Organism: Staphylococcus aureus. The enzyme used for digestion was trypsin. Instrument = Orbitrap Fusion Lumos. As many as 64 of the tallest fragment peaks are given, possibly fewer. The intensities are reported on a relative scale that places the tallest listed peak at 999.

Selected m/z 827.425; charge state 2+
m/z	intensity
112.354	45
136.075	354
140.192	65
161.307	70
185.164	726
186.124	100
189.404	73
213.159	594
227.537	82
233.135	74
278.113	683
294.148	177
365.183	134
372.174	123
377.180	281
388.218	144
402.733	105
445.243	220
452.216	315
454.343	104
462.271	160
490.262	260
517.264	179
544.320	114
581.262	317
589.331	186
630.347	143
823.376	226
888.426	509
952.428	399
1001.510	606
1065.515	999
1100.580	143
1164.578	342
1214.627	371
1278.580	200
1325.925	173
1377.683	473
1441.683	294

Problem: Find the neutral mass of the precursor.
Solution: The calculation (m/z − 1.00728) × 2 returns 1652.835 Da.

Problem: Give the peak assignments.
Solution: 294.148 -> y2 +M(+15.99)K | 365.183 -> y3 +A | 452.216 -> y4 +S | 581.262 -> y5 +E | 823.376 -> y7 +EI | 952.428 -> y8 +E | 1065.515 -> y9 +I | 1164.578 -> y10 +V | 1441.683 -> y12 +YN | 213.159 -> b2 +VI | 490.262 -> b4 +YN | 589.331 -> b5 +V | 388.218 -> y4-CH4SO | 630.347 -> y6-CH4SO | 888.426 -> y8-CH4SO | 1001.510 -> y9-CH4SO | 1100.580 -> y10-CH4SO | 1214.627 -> y11-CH4SO | 1377.683 -> y12-CH4SO | 185.164 -> a2 | 462.271 -> a4 | 278.113 -> YN internal | 372.174 -> IEE internal | 377.180 -> YNV internal | 136.075 -> imm(Y)

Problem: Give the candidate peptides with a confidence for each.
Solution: VIYNVIEEIESAM(+15.99)K
Reliability: almost certain, 99%

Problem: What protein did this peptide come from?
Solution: Translation initiation factor IF-2 (infB, P65133), residues 588 to 601.

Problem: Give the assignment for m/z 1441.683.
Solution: The identity of the m/z 1441.683 peak is y12: the last 12 residues (YNVIEEIESAMK), charge 1+.

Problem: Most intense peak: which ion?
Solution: m/z 1065.515, ion y9, the last 9 residues (IEEIESAMK), charge 1+.